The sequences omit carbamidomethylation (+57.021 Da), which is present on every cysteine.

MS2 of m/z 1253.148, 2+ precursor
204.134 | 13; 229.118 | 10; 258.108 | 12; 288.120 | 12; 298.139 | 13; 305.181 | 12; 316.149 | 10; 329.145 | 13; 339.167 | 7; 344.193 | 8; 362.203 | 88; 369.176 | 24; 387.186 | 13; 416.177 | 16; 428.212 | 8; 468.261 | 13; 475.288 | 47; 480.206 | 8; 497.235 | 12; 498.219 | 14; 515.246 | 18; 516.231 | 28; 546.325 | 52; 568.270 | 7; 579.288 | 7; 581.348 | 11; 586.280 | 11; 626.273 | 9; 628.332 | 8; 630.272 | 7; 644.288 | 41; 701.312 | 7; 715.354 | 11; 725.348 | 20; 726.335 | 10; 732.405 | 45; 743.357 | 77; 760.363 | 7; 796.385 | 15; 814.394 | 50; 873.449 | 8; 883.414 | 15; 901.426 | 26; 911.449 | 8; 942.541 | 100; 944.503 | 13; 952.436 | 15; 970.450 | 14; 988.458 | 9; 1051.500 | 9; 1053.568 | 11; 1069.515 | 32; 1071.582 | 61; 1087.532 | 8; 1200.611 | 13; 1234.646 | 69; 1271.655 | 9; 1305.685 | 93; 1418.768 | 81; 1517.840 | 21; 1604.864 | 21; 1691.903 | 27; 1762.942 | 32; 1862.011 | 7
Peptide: DLSAEQVASSVIAYEPIWAIGTGK
Match probability: 99%
Modifications: none; Chemical formula: C113H177N27O37; Calculated mass: 2504.2799 Da; Bonds covered: 20 of 23; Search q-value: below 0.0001; Protein match: Triosephosphate isomerase (tpiA, A0A3S6QSM0); Position in protein: 153-176; Protein's organism: Liquorilactobacillus hordei; Neutral mass: 2504.281 Da
Marked peaks:
204.134 | 13 [y2]; 229.118 | 10 [b2]; 258.108 | 12 [internal EQ]; 288.120 | 12 [internal SAE]; 298.139 | 13 [b3-H2O]; 305.181 | 12 [y3]; 316.149 | 10 [b3]; 329.145 | 13 [internal AEQ]; 339.167 | 7 [?]; 344.193 | 8 [y4-H2O]; 362.203 | 88 [y4]; 369.176 | 24 [b4-H2O]; 387.186 | 13 [b4]; 416.177 | 16 [internal SAEQ]; 428.212 | 8 [internal AEQV]; 468.261 | 13 [internal PIWA]; 475.288 | 47 [y5]; 480.206 | 8 [?]; 497.235 | 12 [?]; 498.219 | 14 [b5-H2O]; 515.246 | 18 [?]; 516.231 | 28 [b5]; 546.325 | 52 [y6]; 568.270 | 7 [?]; 579.288 | 7 [?]; 581.348 | 11 [internal PIWAI]; 586.280 | 11 [?]; 626.273 | 9 [b6-H2O]; 628.332 | 8 [?]; 630.272 | 7 [?]; 644.288 | 41 [b6]; 701.312 | 7 [?]; 715.354 | 11 [?]; 725.348 | 20 [b7-H2O]; 726.335 | 10 [b7-NH3]; 732.405 | 45 [y7]; 743.357 | 77 [b7]; 760.363 | 7 [?]; 796.385 | 15 [b8-H2O]; 814.394 | 50 [b8]; 873.449 | 8 [?]; 883.414 | 15 [b9-H2O]; 901.426 | 26 [b9]; 911.449 | 8 [?]; 942.541 | 100 [y9]; 944.503 | 13 [?]; 952.436 | 15 [?]; 970.450 | 14 [b10-H2O]; 988.458 | 9 [b10]; 1051.500 | 9 [?]; 1053.568 | 11 [y10-H2O]; 1069.515 | 32 [b11-H2O]; 1071.582 | 61 [y10]; 1087.532 | 8 [b11]; 1200.611 | 13 [b12]; 1234.646 | 69 [y11]; 1271.655 | 9 [b13]; 1305.685 | 93 [y12]; 1418.768 | 81 [y13]; 1517.840 | 21 [y14]; 1604.864 | 21 [y15]; 1691.903 | 27 [y16]; 1762.942 | 32 [y17]; 1862.011 | 7 [y18]

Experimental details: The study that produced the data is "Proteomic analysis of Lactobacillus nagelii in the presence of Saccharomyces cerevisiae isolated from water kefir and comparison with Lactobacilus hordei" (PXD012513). Recorded for this sample: organism: Liquorilactobacillus hordei; strain: TMW 1.1822; material: whole culture cells; treatment: none (single culture); time: 10 hour; medium: water kefir medium. Cleaved with trypsin. Recorded with HCD fragmentation (instrument: Q Exactive HF).